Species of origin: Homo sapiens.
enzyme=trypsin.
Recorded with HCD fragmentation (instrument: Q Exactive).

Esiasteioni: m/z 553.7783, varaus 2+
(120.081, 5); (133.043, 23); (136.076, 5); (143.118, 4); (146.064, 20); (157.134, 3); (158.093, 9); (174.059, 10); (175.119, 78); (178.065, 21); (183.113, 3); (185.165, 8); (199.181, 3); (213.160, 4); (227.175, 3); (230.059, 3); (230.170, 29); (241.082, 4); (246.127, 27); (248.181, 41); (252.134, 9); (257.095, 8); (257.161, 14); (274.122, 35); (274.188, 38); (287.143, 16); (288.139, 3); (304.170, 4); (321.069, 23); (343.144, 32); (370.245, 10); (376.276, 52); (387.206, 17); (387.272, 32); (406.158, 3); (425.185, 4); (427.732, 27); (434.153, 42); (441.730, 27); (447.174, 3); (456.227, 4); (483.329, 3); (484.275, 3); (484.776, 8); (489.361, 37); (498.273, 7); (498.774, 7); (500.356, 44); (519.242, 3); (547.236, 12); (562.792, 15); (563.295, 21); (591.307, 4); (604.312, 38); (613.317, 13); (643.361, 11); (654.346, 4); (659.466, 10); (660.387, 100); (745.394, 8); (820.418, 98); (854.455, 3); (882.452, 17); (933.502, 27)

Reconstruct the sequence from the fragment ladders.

The precursor's neutral mass is 1105.542 Da, given m/z 553.7783 and charge 2+.

The y series goes from the C-terminus, and its starting value is water plus a proton (19.018):
y1 175.119: +156.101 = R
y2 274.188: +99.069 = V
y3 387.272: +113.084 = L/I
y4 500.356: +113.084 = L/I
y5 660.387: +160.031 = C(+57.02)
y6 820.418: +160.031 = C(+57.02)
y7 933.502: +113.084 = L/I
From the final y ion to the full peptide (MH+): 173.05 = M with the terminal +42.01

With a proton (1.007) as the starting point, the b ladder from the N-terminus reads:
b1 174.059: +173.052 = M with the terminal +42.01
b2 287.143: +113.084 = L/I
b3 447.174: +160.031 = C(+57.02)

Matched peptide: (+42.01)-MLC(+57.02)C(+57.02)LLVR. Calculated mass: 1105.545 Da. Note that the steps do not separate L from I.

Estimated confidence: secure, 99%
Fragment matches: immonium C(cam) 133.043; a1 146.064; y1-NH3 158.093; b1 174.059; y1 175.119; internal-LV-CO 185.165; internal-LL-CO 199.181; internal-LV 213.160; internal-LL 227.175; internal-LC(+57.02)-CO 246.127; y2-NH3 257.161; internal-LC(+57.02) 274.122; y2 274.188; b2 287.143; internal-C(+57.02)C(+57.02) 321.069; y3-NH3 370.245; internal-C(+57.02)LL 387.206; y3 387.272; internal-LC(+57.02)C(+57.02) 434.153; b3 447.174; y4-NH3 483.329; y4 500.356; internal-LC(+57.02)C(+57.02)L 547.236; y5-NH3 643.361; y5 660.387; y6 820.418; y7 933.502